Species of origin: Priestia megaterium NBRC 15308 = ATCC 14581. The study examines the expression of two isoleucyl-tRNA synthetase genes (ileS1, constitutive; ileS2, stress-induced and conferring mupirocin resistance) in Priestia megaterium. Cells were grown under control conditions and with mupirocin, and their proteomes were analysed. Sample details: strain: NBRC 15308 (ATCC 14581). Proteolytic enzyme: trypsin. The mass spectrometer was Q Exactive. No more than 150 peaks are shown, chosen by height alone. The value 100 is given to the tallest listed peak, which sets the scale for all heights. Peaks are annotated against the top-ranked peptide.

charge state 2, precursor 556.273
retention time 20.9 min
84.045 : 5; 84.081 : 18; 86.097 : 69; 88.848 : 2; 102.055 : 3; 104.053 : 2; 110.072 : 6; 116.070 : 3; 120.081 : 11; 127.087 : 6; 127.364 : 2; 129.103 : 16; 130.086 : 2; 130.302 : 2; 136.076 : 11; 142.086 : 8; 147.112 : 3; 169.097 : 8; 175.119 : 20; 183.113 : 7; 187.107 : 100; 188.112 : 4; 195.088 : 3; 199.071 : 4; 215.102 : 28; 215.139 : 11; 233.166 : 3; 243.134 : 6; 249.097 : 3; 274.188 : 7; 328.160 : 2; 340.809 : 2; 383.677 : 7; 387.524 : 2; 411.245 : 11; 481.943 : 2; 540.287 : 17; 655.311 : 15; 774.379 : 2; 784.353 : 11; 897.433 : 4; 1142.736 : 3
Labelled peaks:
ion	m/z
y1	175.12
y2	274.19
y3	411.25
y4	540.29
y5	655.31
y5(2+)	328.16
y6	784.35
y7	897.43
b2	215.10
y6-H2O(2+)	383.68
a2	187.11
internal IE-CO	215.14
internal IE	243.13
E-H2O immonium	84.05
L/I immonium	86.10
E immonium	102.06
H immonium	110.07
a2 13C	188.11
Proposed sequence: DVIEDEHVR
How sure: near certain, 99%
Modified residues: none
Elemental formula: C46H74N14O18
Theoretical neutral mass: 1110.5306 Da
Cleavages seen: 7 of 8
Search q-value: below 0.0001
Source protein: Glutamate 5-kinase (proB, A0A0B6AR31)
Position in protein: 112-120
Species: Priestia megaterium
Measured neutral mass: 1110.531 Da
Stretches of unproven order: D1-V2